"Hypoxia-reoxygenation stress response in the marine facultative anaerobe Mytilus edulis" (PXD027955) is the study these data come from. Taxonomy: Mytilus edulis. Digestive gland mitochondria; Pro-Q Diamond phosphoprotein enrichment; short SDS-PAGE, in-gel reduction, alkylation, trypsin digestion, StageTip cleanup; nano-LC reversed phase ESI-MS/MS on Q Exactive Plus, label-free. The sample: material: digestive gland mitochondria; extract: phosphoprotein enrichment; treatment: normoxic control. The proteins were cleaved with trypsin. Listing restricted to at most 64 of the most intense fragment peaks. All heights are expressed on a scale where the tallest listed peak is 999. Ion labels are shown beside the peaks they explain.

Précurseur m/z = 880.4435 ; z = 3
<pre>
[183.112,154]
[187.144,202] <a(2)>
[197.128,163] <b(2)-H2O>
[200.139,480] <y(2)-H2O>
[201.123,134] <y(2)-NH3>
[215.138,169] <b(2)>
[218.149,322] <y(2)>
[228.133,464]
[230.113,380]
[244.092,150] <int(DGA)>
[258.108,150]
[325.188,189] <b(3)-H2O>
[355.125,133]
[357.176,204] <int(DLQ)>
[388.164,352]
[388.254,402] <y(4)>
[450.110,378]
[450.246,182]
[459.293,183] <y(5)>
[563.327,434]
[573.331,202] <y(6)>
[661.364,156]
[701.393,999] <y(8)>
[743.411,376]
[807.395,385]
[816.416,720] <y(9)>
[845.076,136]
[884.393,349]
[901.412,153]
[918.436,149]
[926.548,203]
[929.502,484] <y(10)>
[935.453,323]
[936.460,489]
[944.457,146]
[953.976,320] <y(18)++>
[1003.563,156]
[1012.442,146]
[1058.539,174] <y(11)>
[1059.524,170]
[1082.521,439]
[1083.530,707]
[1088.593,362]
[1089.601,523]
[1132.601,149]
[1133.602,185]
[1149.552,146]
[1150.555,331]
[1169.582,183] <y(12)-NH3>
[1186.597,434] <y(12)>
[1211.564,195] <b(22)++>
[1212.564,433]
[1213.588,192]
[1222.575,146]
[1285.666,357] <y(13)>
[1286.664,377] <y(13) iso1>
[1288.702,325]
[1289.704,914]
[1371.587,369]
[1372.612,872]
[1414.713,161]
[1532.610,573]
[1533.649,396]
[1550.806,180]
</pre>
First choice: LTQENFDLQHQVQELDGANAGLAK, almost certain
Modifications: none | Monoisotopic mass: 2638.2987 Da | Intensity explained: 35% | Cleavages seen: 12 of 23 | Protein match: Paramyosin (MEDL_24660, A0A8S3RM96) | Location: 206-229